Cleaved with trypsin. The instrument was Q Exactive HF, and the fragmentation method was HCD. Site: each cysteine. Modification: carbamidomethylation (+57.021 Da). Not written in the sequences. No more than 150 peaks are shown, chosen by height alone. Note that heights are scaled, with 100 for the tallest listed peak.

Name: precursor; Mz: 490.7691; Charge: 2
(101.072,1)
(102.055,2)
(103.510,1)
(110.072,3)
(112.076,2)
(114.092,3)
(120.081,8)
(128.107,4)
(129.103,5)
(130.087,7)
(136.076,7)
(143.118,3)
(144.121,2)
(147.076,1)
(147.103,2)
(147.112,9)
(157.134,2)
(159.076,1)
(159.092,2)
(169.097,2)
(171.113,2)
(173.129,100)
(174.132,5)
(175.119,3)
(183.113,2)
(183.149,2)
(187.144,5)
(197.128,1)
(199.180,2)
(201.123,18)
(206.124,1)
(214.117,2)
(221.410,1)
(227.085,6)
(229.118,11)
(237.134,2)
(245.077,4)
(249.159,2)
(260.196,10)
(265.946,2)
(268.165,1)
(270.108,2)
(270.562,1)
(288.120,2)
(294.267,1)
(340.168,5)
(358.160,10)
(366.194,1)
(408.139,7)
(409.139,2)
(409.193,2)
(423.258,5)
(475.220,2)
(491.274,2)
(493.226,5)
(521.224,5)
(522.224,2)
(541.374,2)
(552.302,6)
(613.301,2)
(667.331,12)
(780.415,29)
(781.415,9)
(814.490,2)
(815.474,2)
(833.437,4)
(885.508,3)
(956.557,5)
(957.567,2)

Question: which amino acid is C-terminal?
Lysine (K)

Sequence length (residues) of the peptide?
Residue count: 8.

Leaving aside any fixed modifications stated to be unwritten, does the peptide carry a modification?
No, none to report.

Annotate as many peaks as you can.
102.055: immonium E, 129.103: y(1)-H2O, 130.087: y(1)-NH3, 136.076: immonium Y, 147.112: y(1), 173.129: a(2), 174.132: a(2) 13C, 183.113: b(2)-H2O, 201.123: b(2), 229.118: internal ID, 245.077: internal DE, 260.196: y(2), 358.160: internal IDE, 408.139: internal DEY, 409.139: internal DEY 13C, 423.258: y(3), 521.224: internal IDEY, 522.224: internal IDEY 13C, 552.302: y(4), 667.331: y(5), 780.415: y(6), 781.415: y(6) 13C

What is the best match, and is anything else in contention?
1. SIIDEYLK - 0.99

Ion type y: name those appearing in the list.
y1, y2, y3, y4, y5 and y6.